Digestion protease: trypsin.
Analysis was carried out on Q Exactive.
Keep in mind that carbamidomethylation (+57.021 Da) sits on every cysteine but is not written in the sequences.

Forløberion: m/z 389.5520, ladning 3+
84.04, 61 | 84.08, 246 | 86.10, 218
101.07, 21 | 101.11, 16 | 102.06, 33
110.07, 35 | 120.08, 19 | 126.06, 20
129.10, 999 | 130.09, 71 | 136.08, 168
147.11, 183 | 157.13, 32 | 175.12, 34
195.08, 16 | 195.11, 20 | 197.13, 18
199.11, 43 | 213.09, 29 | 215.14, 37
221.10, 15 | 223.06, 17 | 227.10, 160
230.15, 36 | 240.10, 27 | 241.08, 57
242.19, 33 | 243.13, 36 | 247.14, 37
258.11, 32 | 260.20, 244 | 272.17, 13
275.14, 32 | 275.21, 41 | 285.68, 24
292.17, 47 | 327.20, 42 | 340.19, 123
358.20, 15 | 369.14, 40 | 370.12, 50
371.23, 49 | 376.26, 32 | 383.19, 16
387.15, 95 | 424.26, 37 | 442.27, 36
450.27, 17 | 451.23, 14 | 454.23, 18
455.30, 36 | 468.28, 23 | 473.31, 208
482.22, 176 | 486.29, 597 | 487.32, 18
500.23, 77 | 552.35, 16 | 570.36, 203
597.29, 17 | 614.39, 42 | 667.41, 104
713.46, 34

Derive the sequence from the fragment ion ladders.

With a charge of 3+, the precursor at m/z 389.5520 amounts to 1165.634 Da as a neutral molecule.

y ions in order from the C-terminus, measured from water plus a proton (19.018):
y1 147.11: +128.09 = K
y2 275.21: +128.10 = K
y3 376.26: +101.05 = T
y4 473.31: +97.05 = P
y5 570.36: +97.05 = P
y6 667.41: +97.05 = P
Last y ion to MH+: 499.23 = an unassigned stretch

b series, N-terminal residue first, counted from a proton (1.007):
b2 258.11: +257.10 = a gap, perhaps A + W, or C(+57.02) + P, or E + Q
b3 387.15: +129.04 = E
b4 500.23: +113.08 = L/I
b5 597.29: +97.06 = P

What the steps support is <257.10>ELPPPTKK; they leave the rest open. I and L are not distinguished.

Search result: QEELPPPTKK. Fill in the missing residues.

257.10: QE, 257.101 by calculation
Total: 1165.634 Da calculated, 1165.634 Da from the precursor.

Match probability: 99%
Identified fragments: 129.10 y1-H2O+, 84.08 immonium K-NH3, 86.10 immonium L/I, 473.31 y4+, 570.36 y5+, 147.11 y1+, 482.22 b4-H2O+, 340.19 internal-ELP, 667.41 y6+, 387.15 b3+, 500.23 b4+, 130.09 y1-NH3+, 84.04 immonium E-H2O, 241.08 b2-NH3+, 370.12 b3-NH3+, 292.17 internal-PPP, 327.20 internal-PTK, 275.21 y2+, 369.14 b3-H2O+, 424.26 internal-PPTK, 455.30 y4-H2O+, 102.06 immonium E, 258.11 b2+, 376.26 y3+, 240.10 b2-H2O+, 285.68 y5++, 101.07 a1+, 597.29 b5+, 101.11 immonium K, 552.35 y5-H2O+